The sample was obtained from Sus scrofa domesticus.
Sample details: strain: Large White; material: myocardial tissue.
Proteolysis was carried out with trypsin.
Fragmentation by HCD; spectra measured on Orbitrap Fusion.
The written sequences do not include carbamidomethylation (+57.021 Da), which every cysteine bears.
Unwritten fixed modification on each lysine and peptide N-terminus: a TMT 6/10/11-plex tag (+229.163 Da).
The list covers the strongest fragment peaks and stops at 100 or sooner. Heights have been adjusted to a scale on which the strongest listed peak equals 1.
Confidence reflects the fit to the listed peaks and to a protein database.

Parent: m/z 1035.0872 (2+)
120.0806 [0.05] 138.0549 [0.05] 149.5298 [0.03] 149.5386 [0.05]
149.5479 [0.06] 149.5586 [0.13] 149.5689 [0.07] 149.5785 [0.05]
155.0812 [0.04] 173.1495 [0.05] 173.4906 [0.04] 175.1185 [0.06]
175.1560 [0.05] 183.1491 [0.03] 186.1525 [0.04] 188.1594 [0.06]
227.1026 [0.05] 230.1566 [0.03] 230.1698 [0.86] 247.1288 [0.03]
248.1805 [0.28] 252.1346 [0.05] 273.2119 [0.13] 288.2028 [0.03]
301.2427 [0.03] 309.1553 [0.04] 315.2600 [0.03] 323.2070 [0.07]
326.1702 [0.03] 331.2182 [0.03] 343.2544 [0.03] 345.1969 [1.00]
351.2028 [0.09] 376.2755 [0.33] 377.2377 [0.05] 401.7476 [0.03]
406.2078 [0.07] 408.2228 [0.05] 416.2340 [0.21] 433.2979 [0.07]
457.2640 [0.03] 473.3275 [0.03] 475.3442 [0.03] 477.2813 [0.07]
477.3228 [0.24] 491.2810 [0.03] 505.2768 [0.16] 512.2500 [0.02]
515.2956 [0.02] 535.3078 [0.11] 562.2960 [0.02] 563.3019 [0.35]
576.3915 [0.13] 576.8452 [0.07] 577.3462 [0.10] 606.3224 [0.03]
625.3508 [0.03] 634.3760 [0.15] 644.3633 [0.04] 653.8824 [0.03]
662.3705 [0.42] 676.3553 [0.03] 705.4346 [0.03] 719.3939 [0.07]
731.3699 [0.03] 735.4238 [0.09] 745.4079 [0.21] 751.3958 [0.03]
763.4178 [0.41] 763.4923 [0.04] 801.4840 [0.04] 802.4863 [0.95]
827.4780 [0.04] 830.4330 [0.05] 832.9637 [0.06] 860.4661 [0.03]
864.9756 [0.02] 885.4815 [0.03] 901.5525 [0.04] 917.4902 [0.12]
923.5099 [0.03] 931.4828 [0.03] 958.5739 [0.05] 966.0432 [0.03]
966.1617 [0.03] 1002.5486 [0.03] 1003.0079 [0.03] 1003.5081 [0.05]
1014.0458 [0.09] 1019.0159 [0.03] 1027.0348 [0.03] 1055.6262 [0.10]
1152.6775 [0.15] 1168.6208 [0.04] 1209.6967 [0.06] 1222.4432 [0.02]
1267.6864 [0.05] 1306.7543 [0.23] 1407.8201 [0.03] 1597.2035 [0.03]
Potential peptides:
* N[Deamidated]AFVTPGPPGVPEVTK (prob. 0.99)
PTMs: deamidation on N1
Elemental formula: C90[13C]8H155N19[15N]2O27
Mass error: -0.6 ppm
Explained intensity: 72%
Bond coverage: 15 of 15
Residues whose order the peaks leave open: none
What each peak is: 120.08 [immonium F]; 155.08 [int. PG]; 227.10 [int. PE]; 230.17 [cleaved tag]; 252.13 [int. PGP]; 309.16 [int. GPPG]; 326.17 [int. VPE]; 345.20 [b1]; 351.20 [int. PPGV]; 376.28 [y1]; 406.21 [int. PGPPG]; 416.23 [b2]; 477.32 [y2]; 505.28 [int. PGPPGV]; 535.31 [a3]; 563.30 [b3]; 576.39 [y3]; 576.85 [y9 2+]; 577.35 [y9 2+ isotope]; 634.38 [a4]; 644.36 [b4-H2O]; 653.88 [y11 2+]; 662.37 [b4]; 705.43 [y4]; 735.42 [a5]; 745.41 [b5-H2O]; 763.42 [b5]; 802.49 [y5]; 827.48 [y14 2+]; 860.47 [b6]; 901.55 [y6]; 917.49 [b7]; 958.57 [y7]; 1055.63 [y8]; 1152.68 [y9]; 1168.62 [b10]; 1209.70 [y10]; 1267.69 [b11]; 1306.75 [y11]